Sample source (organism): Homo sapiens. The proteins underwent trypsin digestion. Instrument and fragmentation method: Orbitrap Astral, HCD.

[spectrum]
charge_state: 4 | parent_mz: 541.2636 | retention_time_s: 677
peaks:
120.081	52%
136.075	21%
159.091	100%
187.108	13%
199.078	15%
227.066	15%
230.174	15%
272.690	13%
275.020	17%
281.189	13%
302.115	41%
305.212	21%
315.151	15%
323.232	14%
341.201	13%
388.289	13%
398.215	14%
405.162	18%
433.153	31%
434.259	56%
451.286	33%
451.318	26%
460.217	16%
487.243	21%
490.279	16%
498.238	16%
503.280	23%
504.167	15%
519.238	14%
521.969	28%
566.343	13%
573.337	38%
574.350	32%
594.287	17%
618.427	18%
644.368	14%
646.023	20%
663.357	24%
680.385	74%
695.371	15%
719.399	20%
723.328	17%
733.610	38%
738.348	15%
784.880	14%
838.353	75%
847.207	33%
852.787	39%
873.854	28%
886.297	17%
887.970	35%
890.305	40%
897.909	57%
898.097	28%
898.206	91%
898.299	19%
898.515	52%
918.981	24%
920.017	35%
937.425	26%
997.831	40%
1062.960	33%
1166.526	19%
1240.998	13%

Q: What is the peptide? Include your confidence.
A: (tmtpro)-EC(cam)EDVMDWINDK(tmtpro), probability 99%

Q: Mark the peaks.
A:
- y1, 451.318
- y2, 566.343
- y3, 680.385
- y5++, 490.279
- y10++, 784.880
- b1, 434.259
- b2, 594.287
- b3, 723.328
- b4, 838.353
- b5, 937.425
- y3-NH3, 663.357
- int. MDW, 433.153
- immonium W, 159.091
- whole tag, 305.212

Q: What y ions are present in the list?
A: y1, y2, y3, y5 and y10.

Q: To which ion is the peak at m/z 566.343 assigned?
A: The m/z 566.343 peak is y2, meaning the last 2 residues (DK), charge 1+.

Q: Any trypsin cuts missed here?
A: Count: 0.